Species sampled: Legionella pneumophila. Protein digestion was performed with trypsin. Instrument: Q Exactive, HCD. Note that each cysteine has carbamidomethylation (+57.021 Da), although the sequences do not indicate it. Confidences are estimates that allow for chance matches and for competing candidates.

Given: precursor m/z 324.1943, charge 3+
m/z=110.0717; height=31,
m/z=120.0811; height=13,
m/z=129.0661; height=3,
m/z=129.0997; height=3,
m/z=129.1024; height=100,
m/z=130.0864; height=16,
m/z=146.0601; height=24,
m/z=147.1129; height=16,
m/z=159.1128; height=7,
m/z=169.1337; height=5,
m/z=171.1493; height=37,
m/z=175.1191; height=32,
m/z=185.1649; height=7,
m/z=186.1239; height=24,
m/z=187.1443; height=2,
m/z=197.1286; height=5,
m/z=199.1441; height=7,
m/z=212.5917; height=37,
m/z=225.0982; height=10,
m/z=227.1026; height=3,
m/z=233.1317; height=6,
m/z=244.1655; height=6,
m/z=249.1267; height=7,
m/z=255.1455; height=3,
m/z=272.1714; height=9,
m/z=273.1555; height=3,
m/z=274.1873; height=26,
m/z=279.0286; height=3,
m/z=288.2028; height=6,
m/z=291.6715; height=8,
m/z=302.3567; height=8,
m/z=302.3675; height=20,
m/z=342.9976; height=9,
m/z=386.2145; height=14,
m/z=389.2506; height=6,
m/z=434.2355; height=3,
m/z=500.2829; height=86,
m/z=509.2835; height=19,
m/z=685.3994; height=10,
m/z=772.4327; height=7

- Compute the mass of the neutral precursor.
  First m/z − 1.00728, then × 3: 969.561 Da.

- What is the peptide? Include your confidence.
  VVSGKPEVR (0.98)

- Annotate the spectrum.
    171.1493 a2
  175.1191 y1
  199.1441 b2
  255.1455 int(SGK-18)
  273.1555 int(SGK)
  274.1873 y2
  500.2829 y4
  685.3994 y6
  772.4327 y7

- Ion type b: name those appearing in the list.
  b2.

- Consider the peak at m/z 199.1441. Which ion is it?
  At m/z 199.1441 the ion is b2, which denotes the first 2 residues (VV), charge 1+.

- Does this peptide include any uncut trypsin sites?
  No missed sites.

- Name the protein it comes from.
  Phosphoribosylformylglycinamidine cyclo-ligase (purM, Q5ZUW5), residues 348 to 356.